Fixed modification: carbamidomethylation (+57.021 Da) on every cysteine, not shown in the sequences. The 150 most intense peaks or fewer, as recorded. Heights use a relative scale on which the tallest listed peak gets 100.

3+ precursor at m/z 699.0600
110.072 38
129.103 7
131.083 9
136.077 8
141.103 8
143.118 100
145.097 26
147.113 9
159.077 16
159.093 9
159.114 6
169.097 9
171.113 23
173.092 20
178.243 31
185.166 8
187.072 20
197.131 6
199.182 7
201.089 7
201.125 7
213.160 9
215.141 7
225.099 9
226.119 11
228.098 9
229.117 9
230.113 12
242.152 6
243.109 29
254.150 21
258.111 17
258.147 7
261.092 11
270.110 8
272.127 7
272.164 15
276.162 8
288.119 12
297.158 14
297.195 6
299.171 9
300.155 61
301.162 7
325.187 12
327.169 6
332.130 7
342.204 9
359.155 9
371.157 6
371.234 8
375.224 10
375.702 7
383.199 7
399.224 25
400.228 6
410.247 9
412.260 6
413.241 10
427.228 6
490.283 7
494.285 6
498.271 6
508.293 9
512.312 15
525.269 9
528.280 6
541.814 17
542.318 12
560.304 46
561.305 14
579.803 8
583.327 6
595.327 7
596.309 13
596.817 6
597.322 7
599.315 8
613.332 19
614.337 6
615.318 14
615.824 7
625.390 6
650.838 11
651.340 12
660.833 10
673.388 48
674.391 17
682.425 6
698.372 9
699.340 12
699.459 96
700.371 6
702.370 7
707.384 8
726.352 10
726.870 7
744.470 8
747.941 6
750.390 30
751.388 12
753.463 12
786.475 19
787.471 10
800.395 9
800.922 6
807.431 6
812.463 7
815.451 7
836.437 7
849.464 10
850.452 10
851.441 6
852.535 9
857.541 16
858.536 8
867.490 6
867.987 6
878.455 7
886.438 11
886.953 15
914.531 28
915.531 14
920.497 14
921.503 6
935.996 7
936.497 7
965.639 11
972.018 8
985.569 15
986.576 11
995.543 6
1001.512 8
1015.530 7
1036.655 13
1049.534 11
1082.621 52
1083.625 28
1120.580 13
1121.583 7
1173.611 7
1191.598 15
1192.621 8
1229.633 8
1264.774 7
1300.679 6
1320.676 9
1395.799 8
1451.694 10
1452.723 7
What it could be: {"ADLVLLDATTPAGAIIGQVEK": "99%"}
Molecular formula: C93H159N23O31
Matched intensity: 32%
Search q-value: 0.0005
Annotation:
- y1-18, 129.103
- y1, 147.113
- a2, 159.077
- b2, 187.072
- internal-PAG, 226.119
- internal-GAI, 242.152
- y2-18, 258.147
- internal-DAT-18, 270.110
- a3, 272.164
- internal-DAT, 288.119
- internal-PAGA, 297.158
- internal-IGQ, 299.171
- b3, 300.155
- b3 13C, 301.162
- internal-TPAG, 327.169
- internal-LLD, 342.204
- y3, 375.224
- b4, 399.224
- b4 13C, 400.228
- internal-LLDA, 413.241
- b5, 512.312
- y11^2, 541.814
- y11^2 13C, 542.318
- y5, 560.304
- y5 13C, 561.305
- y12-18^2, 583.327
- b6, 625.390
- y6, 673.388
- y6 13C, 674.391
- y7, 786.475
- y9, 914.531
- y9 13C, 915.531
- y10, 985.569
- y10 13C, 986.576
- b10-18, 995.543
- y11, 1082.621
- y11 13C, 1083.625

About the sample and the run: Sample from Moorella thermoacetica ATCC 39073. Conditions of this sample: strain: ATCC 39073. Proteins were proteolysed with trypsin. The mass spectrometer used was Orbitrap Fusion Lumos, with HCD as the fragmentation method.